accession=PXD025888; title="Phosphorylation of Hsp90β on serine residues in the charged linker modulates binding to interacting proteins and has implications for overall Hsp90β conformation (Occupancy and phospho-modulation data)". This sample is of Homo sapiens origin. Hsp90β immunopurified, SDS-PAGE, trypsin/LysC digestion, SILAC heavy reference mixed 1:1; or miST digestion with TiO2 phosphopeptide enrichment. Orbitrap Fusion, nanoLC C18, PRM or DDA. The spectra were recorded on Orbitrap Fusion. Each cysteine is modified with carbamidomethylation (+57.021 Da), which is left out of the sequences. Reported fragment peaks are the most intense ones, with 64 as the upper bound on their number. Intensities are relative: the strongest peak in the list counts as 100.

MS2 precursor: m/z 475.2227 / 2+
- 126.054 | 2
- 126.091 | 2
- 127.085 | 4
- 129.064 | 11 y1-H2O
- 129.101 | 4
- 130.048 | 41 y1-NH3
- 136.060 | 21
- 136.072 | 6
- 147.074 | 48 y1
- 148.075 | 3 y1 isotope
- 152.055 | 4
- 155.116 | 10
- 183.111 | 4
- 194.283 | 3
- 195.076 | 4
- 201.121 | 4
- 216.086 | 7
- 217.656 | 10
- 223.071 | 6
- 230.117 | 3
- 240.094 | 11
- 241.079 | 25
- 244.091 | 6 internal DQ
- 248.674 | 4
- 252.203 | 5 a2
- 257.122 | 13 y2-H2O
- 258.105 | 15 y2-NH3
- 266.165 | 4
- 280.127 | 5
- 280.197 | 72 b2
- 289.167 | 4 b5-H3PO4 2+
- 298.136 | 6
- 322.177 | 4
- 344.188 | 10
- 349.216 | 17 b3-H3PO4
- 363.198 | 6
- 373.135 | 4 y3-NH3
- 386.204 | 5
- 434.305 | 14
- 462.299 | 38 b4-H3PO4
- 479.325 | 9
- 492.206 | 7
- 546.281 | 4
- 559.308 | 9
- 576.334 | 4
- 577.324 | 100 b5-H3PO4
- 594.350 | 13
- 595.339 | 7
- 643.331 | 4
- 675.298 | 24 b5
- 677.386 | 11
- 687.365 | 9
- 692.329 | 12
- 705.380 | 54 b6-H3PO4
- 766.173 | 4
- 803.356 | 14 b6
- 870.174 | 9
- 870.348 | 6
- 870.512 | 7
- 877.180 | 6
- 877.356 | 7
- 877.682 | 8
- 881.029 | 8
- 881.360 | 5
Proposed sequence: R[Label:13C(6)15N(4)]IS[Phospho]LDQQ - confident
PTMs: a heavy SILAC label on R1 and phosphorylation on S3; Precursor error: +0.3 ppm; Share of listed intensity explained: 58%; Backbone bonds with an ion: 3 of 6; Order not shown by the fragments: R1-I2, S3-D5